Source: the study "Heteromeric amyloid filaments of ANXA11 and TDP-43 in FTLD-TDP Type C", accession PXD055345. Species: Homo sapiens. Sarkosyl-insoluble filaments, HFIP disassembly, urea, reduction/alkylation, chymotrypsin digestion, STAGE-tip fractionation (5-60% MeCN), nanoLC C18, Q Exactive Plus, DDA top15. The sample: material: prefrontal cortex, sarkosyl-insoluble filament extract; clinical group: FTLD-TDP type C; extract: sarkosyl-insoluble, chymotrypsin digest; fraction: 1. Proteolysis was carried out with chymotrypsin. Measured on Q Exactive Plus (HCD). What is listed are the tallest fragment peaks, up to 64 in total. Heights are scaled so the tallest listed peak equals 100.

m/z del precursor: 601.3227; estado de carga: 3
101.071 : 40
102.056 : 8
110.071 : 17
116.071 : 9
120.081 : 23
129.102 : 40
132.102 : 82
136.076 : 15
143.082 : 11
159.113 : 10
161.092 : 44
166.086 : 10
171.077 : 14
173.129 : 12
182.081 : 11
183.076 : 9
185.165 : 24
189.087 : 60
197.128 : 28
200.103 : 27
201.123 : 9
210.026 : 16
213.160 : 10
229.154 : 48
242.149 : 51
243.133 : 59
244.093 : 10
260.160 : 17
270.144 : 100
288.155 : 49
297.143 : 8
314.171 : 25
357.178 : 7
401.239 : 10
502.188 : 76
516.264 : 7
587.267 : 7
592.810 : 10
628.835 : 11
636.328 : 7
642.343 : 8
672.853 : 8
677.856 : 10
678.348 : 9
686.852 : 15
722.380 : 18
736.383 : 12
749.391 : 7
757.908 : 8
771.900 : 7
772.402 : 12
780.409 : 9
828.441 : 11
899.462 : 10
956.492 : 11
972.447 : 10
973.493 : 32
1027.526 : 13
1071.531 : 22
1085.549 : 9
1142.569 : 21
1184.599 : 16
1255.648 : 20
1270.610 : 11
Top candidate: TSVIN[Deamidated]QKLKDDEVAQL
Est. probability: 0.90
Could also be: TSVINQ[Deamidated]KLKDDEVAQL - 0.05
Modifications: deamidation on N5 | Calculated mass: 1800.9469 Da | Precursor mass error: -0.4 ppm | Matched intensity: 53% | Bond coverage: 8 of 15 | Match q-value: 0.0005 | Source protein: L-lactate dehydrogenase B chain (LDHB, P07195) | Observed mass: 1800.946 Da
Matched peaks under the best match: {"132.102": "y1", "260.160": "y2", "757.908": "y13^2+", "189.087": "b2", "288.155": "b3", "401.239": "b4", "516.264": "b5", "686.852": "b12^2+", "736.383": "b13^2+", "771.900": "b14^2+", "242.149": "y2-H2O", "243.133": "y2-NH3", "314.171": "y3-NH3", "749.391": "y13-NH3^2+", "171.077": "b2-H2O", "270.144": "b3-H2O", "161.092": "a2", "185.165": "int. VI-CO", "200.103": "int. AQ", "213.160": "int. VI", "244.093": "int. N[Deamidated]Q", "357.178": "int. IN[Deamidated]Q", "101.071": "immonium Q", "102.056": "immonium E", "772.402": "b14^2+ isotope"}